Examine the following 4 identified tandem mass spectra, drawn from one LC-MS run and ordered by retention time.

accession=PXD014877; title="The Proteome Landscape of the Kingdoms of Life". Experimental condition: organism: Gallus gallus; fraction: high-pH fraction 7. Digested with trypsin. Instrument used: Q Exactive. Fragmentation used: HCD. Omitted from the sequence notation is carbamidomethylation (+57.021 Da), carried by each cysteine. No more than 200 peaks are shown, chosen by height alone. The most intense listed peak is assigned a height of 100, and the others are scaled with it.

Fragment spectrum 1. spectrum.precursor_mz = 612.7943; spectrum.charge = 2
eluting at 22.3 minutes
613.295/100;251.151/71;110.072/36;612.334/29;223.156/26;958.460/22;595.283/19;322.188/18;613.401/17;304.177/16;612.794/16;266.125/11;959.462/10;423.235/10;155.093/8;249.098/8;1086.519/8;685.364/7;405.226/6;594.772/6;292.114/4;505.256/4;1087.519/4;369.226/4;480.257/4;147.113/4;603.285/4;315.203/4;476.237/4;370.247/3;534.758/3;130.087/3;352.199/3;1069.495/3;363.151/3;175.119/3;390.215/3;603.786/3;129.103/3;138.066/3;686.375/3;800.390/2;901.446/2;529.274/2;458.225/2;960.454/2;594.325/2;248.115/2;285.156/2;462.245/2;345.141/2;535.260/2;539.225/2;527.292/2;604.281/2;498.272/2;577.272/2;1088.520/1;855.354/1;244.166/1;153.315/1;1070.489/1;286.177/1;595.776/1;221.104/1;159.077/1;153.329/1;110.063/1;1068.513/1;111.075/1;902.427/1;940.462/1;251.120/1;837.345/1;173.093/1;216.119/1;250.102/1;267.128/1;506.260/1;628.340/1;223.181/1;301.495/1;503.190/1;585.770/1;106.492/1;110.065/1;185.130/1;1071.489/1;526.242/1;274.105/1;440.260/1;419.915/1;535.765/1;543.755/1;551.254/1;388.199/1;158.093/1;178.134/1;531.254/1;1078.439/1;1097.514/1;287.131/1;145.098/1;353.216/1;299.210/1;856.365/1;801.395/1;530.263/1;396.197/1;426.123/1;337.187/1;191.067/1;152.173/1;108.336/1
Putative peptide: HQGTDGTSAPPR as its M+1 isotope
Match confidence: 99%
Mods: none
Chemical formula: C49H78N18O19
Backbone bonds with an ion: 10 of 11
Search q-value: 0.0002
From protein: Protein CASC3 (CASC3, A0A8V0ZST0)
Ion assignments:
ion	m/z
immonium H	110.072
immonium H isotope	111.075
y(1)-NH3	158.093
y(1)	175.119
b(2)-H2O	248.115
b(2)-NH3	249.098
b(2)-NH3 isotope	250.102
b(2)	266.125
b(2) isotope	267.128
int(GTD)	274.105
y(3)-NH3	352.199
y(3)	369.226
y(4)-NH3	423.235
y(4)	440.260
y(5)	527.292
y(11)-H2O++	534.758
y(11)-H2O++ isotope	535.260
y(11)-H2O++ 2nd isotope	535.765
b(5)	539.225
precursor-H2O++	603.285
precursor-H2O++ isotope	603.786
y(6)	628.340
y(7)	685.364
y(8)	800.390
y(8) isotope	801.395
b(9)-H2O	837.345
b(9)	855.354
b(9) isotope	856.365
y(9)	901.446
y(10)	958.460
y(10) isotope	959.462
y(11)-H2O	1068.513
y(11)-NH3	1069.495
y(11)-NH3 isotope	1070.489
y(11)-NH3 2nd isotope	1071.489
y(11)	1086.519
y(11) isotope	1087.519
y(11) 2nd isotope	1088.520

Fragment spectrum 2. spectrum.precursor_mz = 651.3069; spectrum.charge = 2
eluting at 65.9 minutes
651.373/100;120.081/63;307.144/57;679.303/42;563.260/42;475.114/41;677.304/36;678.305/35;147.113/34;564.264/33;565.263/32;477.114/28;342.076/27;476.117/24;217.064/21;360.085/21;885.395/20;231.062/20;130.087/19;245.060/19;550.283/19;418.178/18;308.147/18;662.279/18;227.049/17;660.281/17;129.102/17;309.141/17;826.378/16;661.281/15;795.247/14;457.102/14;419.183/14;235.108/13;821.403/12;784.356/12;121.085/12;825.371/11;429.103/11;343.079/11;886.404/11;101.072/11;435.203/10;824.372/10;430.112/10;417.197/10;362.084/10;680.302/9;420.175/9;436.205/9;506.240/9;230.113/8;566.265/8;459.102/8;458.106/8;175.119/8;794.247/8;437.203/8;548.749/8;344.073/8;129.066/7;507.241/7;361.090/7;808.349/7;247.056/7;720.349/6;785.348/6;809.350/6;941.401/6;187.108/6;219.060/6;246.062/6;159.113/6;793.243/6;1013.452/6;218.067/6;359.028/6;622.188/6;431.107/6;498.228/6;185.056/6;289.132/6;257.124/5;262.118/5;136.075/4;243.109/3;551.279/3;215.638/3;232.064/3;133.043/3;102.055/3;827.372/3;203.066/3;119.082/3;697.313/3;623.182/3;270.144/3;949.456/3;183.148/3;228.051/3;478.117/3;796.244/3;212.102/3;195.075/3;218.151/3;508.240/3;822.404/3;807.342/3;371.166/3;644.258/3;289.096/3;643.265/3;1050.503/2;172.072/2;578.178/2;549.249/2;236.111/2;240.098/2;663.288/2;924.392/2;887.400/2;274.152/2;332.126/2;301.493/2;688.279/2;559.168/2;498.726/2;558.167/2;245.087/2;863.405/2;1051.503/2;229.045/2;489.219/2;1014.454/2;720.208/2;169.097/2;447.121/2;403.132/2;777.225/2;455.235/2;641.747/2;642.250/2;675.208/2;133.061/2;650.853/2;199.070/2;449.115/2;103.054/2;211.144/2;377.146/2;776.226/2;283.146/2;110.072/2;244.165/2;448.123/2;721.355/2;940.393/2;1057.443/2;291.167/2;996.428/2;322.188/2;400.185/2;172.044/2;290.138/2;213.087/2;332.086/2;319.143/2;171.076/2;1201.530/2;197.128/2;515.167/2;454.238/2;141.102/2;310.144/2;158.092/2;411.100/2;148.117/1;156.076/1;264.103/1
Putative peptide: VSTQTSM[Oxidation]PMFR as its M+1 isotope
Match confidence: 85%
Mods: oxidation on M7
Chemical formula: C54H89N15O18S2
Backbone bonds with an ion: 9 of 10
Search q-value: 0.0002
From protein: Sorting nexin-1 (SNX1, A0A1L1S0C5)
Ion assignments:
ion	m/z
immonium Q	101.072
immonium F	120.081
immonium F isotope	121.085
y(1)-NH3	158.092
a(2)	159.113
b(2)-H2O	169.097
y(1)	175.119
b(2)	187.108
b(3)-H2O	270.144
y(2)	322.188
y(8)-H2O++	498.228
y(8)-H2O++ isotope	498.726
y(9)-H2O++	548.749
y(9)-H2O++ isotope	549.249
y(4)	550.283
y(5)	697.313
y(6)-CH4SO	720.349
y(6)-CH4SO isotope	721.355
y(6)	784.356
y(7)-CH4SO	821.403
y(7)-CH4SO isotope	822.404
y(7)	885.395
y(7) isotope	886.404
y(7) 2nd isotope	887.400
y(8)-CH4SO	949.456
y(8)-NH3	996.428
y(8)	1013.452
y(8) isotope	1014.454
y(9)-CH4SO	1050.503
y(9)-CH4SO isotope	1051.503
y(10)	1201.530

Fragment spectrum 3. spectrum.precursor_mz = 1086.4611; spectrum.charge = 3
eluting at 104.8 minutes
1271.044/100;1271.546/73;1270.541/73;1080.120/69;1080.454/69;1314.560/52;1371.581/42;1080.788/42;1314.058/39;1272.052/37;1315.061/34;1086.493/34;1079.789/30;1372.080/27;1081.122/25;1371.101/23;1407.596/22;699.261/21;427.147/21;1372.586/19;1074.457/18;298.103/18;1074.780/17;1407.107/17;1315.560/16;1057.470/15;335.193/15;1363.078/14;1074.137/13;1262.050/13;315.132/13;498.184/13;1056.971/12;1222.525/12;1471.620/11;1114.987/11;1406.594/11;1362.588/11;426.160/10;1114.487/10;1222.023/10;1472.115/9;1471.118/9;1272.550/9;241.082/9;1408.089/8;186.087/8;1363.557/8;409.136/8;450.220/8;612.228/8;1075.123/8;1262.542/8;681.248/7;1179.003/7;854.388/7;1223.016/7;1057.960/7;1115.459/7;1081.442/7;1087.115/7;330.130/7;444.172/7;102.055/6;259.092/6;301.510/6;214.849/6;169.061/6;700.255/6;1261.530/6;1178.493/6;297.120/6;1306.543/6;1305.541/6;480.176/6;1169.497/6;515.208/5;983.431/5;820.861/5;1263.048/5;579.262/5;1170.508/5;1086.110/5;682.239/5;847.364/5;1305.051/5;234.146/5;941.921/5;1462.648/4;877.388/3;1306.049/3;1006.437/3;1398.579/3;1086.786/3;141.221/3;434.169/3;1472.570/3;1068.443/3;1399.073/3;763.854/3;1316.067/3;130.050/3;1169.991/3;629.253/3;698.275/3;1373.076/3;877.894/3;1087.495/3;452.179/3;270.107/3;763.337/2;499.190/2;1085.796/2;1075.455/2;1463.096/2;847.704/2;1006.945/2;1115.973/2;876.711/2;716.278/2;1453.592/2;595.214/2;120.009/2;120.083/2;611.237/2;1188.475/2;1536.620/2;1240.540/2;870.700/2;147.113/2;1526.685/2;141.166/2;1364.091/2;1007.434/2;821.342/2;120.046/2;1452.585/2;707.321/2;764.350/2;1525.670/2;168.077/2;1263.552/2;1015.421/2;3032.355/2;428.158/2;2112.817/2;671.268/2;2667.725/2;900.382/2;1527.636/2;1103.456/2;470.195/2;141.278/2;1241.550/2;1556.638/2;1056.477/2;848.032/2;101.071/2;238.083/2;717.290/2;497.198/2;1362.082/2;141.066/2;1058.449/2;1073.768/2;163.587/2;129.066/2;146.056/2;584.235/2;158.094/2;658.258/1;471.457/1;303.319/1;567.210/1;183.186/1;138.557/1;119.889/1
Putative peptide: QGEEANSPSQDTEELDREAGEEFQEDTSK as its M+2 isotope
Match confidence: 99%
Mods: none
Chemical formula: C130H199N37O61
Backbone bonds with an ion: 25 of 28
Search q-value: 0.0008
From protein: Metadherin (MTDH, A0A8V0YA02)
Ion assignments:
ion	m/z
a(1)	101.071
immonium E	102.055
immonium F	120.083
int(AG)	129.066
y(1)	147.113
a(2)	158.094
b(2)-H2O	168.077
b(2)-NH3	169.061
b(2)	186.087
y(2)	234.146
int(EE-H2O)	241.082
int(EE)	259.092
b(3)-H2O	297.120
b(3)-NH3	298.103
b(3)	315.132
int(EEA)	330.130
y(3)	335.193
b(4)-H2O	426.160
b(4)-NH3	427.147
b(4)	444.172
y(4)	450.220
b(5)-H2O	497.198
b(5)-NH3	498.184
b(5)-NH3 isotope	499.190
b(5)	515.208
y(5)	579.262
b(6)-H2O	611.237
b(6)-NH3	612.228
b(6)	629.253
b(7)-H2O	698.275
b(7)-NH3	699.261
y(6)	707.321
b(7)	716.278
y(13)++	763.337
y(14)++	820.861
y(7)	854.388
y(15)++	877.388
y(15)++ isotope	877.894
b(9)	900.382
y(16)++	941.921
y(8)	983.431
y(17)++	1006.437
y(17)++ isotope	1006.945
y(18)++	1056.971
y(18)++ isotope	1057.470
precursor-H2O+++	1079.789
precursor-NH3+++	1080.120
precursor-NH3+++ isotope	1080.454
precursor-NH3+++ 2nd isotope	1080.788
precursor-NH3+++ 3rd isotope	1081.122
precursor+++	1085.796
y(19)++	1114.487
y(19)++ isotope	1114.987
y(10)	1169.497
y(10) isotope	1170.508
y(20)++	1178.493
y(20)++ isotope	1179.003
y(21)++	1222.023
y(21)++ isotope	1222.525
y(21)++ 2nd isotope	1223.016
y(11)	1240.540
y(11) isotope	1241.550
y(22)-H2O++	1261.530
y(22)-NH3++	1262.050
y(22)-NH3++ isotope	1262.542
y(22)-NH3++ 2nd isotope	1263.048
y(22)-NH3++ 3rd isotope	1263.552
y(22)++	1270.541
y(22)++ isotope	1271.044
y(22)++ 2nd isotope	1271.546
y(22)++ 3rd isotope	1272.052
y(23)-H2O++	1305.051
y(23)-H2O++ isotope	1305.541
y(23)-H2O++ 2nd isotope	1306.049
y(23)-H2O++ 3rd isotope	1306.543
y(23)++	1314.058
y(23)++ isotope	1314.560
y(23)++ 2nd isotope	1315.061
y(23)++ 3rd isotope	1315.560
y(24)-H2O++	1362.082
y(24)-NH3++	1362.588
y(24)++	1371.101
y(25)++	1406.594
y(25)++ isotope	1407.107
b(26)-NH3++	1452.585
y(26)++	1471.118
y(26)++ isotope	1471.620
y(26)++ 2nd isotope	1472.115
y(13)	1525.670
y(13) isotope	1526.685

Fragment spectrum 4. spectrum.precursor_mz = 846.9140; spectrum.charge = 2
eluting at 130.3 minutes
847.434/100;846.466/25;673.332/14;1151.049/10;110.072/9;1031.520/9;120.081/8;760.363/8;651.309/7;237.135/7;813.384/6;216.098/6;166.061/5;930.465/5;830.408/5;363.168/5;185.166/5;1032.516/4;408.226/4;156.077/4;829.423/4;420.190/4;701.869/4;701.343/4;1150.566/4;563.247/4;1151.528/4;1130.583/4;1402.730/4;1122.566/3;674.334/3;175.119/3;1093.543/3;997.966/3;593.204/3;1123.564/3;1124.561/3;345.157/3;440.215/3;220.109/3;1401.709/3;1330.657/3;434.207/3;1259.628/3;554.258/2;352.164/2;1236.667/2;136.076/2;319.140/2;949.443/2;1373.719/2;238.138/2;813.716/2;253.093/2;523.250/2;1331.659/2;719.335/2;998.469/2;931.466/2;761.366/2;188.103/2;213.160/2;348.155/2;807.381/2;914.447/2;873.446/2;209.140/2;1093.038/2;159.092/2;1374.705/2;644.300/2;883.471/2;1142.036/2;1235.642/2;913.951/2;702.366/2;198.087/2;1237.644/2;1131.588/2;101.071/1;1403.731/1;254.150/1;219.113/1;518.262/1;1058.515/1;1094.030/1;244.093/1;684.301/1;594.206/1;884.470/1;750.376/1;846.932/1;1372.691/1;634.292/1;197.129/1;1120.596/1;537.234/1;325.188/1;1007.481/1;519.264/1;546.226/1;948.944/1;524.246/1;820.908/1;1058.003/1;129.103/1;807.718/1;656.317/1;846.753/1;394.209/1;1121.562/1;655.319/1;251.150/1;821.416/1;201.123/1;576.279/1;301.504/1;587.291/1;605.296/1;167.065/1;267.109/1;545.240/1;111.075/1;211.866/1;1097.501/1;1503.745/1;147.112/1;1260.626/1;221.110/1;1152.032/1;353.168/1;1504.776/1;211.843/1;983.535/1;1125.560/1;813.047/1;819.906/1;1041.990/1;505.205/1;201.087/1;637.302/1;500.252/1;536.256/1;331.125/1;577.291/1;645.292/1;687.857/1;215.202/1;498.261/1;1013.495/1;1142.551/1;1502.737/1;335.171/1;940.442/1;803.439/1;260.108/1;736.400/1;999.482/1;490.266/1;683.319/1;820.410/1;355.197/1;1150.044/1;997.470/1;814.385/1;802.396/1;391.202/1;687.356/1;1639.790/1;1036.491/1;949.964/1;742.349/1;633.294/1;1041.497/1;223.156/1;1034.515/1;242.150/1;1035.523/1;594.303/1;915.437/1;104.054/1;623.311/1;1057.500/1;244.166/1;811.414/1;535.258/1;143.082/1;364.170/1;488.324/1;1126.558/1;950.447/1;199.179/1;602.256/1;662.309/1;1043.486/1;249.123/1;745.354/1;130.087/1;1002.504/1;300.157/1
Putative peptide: NTFAEVTGLSPGVTYH
Match confidence: 99%
Mods: none
Chemical formula: C76H113N19O25
Precursor mass error: -1.2 ppm
Backbone bonds with an ion: 13 of 15
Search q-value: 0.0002
Ion assignments:
ion	m/z
immonium H	110.072
immonium H isotope	111.075
immonium F	120.081
immonium Y	136.076
y(1)	156.077
a(2)	188.103
b(2)-H2O	198.087
b(2)	216.098
int(PGV)	254.150
int(AEV)	300.157
y(2)	319.140
a(3)	335.171
b(3)-H2O	345.157
int(FAE)	348.155
int(GLSP)	355.197
b(3)	363.168
b(3) isotope	364.170
y(3)	420.190
b(4)	434.207
int(PGVTY)	518.262
b(5)-H2O	545.240
b(5)-NH3	546.226
b(5)	563.247
y(5)	576.279
b(6)-H2O	644.300
b(6)-NH3	645.292
y(6)-H2O	655.319
b(6)	662.309
y(6)	673.332
y(6) isotope	674.334
y(7)-H2O	742.349
b(7)-H2O	745.354
y(7)	760.363
y(7) isotope	761.366
y(8)	873.446
y(9)	930.465
y(9) isotope	931.466
y(10)	1031.520
y(10) isotope	1032.516
y(11)	1130.583
y(11) isotope	1131.588
y(12)	1259.628
y(12) isotope	1260.626
y(13)	1330.657
y(13) isotope	1331.659
b(14)	1374.705